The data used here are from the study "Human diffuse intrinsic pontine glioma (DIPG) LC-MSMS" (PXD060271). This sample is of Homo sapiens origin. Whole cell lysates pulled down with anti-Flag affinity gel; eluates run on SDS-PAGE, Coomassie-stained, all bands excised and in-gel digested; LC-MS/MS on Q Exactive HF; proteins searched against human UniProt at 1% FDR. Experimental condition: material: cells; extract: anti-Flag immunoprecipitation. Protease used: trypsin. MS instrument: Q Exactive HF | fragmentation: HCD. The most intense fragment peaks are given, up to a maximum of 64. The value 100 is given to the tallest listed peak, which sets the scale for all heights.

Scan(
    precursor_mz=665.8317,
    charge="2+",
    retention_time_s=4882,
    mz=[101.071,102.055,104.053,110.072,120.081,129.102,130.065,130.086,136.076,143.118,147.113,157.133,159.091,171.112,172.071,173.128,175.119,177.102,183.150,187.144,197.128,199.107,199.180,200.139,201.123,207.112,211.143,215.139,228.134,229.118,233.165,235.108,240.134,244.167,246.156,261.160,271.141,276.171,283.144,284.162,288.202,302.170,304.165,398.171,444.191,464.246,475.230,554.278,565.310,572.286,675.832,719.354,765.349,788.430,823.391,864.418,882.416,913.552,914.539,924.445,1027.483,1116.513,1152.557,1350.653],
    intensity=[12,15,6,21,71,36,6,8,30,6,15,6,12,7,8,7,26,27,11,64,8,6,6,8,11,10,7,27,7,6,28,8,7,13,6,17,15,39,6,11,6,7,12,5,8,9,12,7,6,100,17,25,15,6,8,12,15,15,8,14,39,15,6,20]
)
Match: TLSFYFPPC(pam)GK
Match probability: 70%
Runners-up: n/a
Measured neutral mass: 1329.649 Da
Fragment assignments: 147.113 y1, 475.230 y4, 572.286 y5, 719.354 y6, 882.416 y7, 1116.513 y9, 215.139 b2, 302.170 b3, 129.102 y1-H2O, 130.086 y1-NH3, 197.128 b2-H2O, 284.162 b3-H2O, 187.144 a2, 398.171 internal-SFY, 120.081 imm(F), 136.076 imm(Y)